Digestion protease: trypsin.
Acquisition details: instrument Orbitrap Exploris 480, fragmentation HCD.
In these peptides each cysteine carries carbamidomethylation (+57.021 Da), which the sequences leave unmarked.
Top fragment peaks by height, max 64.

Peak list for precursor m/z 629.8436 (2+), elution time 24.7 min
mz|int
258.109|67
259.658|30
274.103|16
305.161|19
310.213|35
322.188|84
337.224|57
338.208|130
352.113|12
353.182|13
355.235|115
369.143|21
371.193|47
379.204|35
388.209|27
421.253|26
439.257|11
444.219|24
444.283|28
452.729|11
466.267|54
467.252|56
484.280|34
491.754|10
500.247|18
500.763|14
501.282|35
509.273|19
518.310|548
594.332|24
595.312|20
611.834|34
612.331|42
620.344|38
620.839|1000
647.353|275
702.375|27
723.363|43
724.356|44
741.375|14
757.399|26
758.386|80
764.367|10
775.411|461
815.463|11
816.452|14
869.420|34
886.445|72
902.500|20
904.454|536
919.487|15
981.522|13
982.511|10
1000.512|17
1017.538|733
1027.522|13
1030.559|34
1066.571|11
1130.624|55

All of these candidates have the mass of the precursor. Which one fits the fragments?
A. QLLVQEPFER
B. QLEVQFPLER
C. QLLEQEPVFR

C

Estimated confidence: very strong, 99%
Explained peaks: precursor-H2O^2+ (620.84) | y8 (1017.54) | y4 (518.31) | y7 (904.45) | y6 (775.41) | y5 (647.35) | b3-NH3 (338.21) | b3 (355.24) | y2 (322.19) | y6-NH3 (758.39) | y7-H2O (886.45) | int. EQ (258.11) | b3-H2O (337.22) | b4-NH3 (467.25) | y9 (1130.62) | b4-H2O (466.27) | int. LEQ (371.19) | b6-NH3 (724.36) | b6-H2O (723.36) | b5 (612.33) | y6-H2O^2+ (379.20) | y4-NH3 (501.28) | b4 (484.28) | y6^2+ (388.21) | y6-H2O (757.40) | y3 (421.25) | y7-NH3^2+ (444.22) | b5-H2O (594.33) | b5-NH3 (595.31) | y8^2+ (509.27) | y2-NH3 (305.16) | y8-NH3 (1000.51) | b8-H2O (919.49) | y8-NH3^2+ (500.76) | b6 (741.38) | int. LEQ-H2O (353.18) | y7^2+ (452.73)